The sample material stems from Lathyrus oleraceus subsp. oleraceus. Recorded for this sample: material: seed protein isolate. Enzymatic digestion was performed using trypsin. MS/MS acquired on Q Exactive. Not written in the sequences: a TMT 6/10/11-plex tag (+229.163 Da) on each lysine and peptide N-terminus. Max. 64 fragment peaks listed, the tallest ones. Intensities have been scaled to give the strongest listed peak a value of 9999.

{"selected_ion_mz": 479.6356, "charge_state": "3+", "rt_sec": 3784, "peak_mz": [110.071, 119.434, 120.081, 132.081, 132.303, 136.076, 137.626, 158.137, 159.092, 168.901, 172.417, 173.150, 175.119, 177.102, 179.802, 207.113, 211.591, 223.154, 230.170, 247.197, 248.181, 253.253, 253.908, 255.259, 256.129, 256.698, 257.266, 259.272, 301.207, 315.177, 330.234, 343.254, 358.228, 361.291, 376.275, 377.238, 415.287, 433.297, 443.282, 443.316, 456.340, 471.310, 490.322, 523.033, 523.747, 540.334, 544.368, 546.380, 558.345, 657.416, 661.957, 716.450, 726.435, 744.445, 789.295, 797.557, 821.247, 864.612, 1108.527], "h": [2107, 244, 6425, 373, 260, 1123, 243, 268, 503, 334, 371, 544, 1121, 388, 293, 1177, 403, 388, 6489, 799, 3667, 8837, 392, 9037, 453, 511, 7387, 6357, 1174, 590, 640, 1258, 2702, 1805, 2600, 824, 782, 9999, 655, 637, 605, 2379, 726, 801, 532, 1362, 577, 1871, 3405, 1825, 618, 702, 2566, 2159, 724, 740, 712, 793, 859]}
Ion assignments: y1 +K (376.275), y2 +G (433.297), y3 +L (546.380), y8(2+) (540.334), b1 +Q (358.228), b2 +L (471.310), b3 +S (558.345), b4 +V (657.416), b5 +S (744.445), y2-H2O (415.287), b5-H2O (726.435), a1 (330.234), a2 (443.316), a5 (716.450), F immonium (120.081), whole tag (230.170)
Call: QLSVSFLGK (prob. 99%)
PTMs: only the fixed ones
Formula: C61[13C]8H115N13[15N]2O17
Monoisotopic mass: 1435.8804 Da
Error: +3.1 ppm
Cleavages seen: 8 of 8
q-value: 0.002
Taxon: Pisum sativum
Observed mass: 1435.885 Da